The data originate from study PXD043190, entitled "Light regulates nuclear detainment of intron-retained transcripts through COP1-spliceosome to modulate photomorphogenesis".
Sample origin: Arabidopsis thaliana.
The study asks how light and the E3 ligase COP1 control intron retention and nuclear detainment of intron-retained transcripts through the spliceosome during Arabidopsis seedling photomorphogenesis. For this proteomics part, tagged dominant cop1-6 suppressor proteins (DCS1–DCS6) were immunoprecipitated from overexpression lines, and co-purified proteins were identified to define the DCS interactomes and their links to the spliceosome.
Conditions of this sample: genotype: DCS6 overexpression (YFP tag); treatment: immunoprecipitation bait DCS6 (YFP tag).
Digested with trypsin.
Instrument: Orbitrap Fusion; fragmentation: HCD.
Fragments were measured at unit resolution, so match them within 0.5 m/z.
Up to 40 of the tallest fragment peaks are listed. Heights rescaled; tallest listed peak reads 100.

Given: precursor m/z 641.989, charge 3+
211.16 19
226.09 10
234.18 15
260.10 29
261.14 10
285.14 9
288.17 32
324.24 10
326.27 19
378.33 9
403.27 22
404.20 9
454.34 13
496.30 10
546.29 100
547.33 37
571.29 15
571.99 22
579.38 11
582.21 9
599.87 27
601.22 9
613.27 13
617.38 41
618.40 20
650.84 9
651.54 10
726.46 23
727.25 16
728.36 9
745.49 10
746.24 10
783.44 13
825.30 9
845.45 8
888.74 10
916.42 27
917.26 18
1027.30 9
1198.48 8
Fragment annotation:
  234.18 y2 +SK
  378.33 y4 +GS
  546.29 y6 +PA
  617.38 y7 +A
  745.49 y8 +Q
  916.42 y10 +GN
  571.29 y12²⁺ +PQ
  1198.48 y13 +G
  599.87 y13²⁺
  288.17 b2 +TW
  403.27 b3 +D
  613.27 b5 +PL
  726.46 b6 +L
  783.44 b7 +G
  260.10 a2
  547.33 y6 isotope
  618.40 y7 isotope
  917.26 y10 isotope
Match: TWDPLLGPQGNQAPAGSSK
Est. probability: 0.99
Mods: none
Molecular formula: C84H130N24O28
Theoretical neutral mass: 1922.9486 Da
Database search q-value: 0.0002
Neutral mass: 1922.945 Da
Order not shown by the fragments: T1-W2, P4-L5, P8-Q9, G10-N11, P14-A15, G16-S17, S18-K19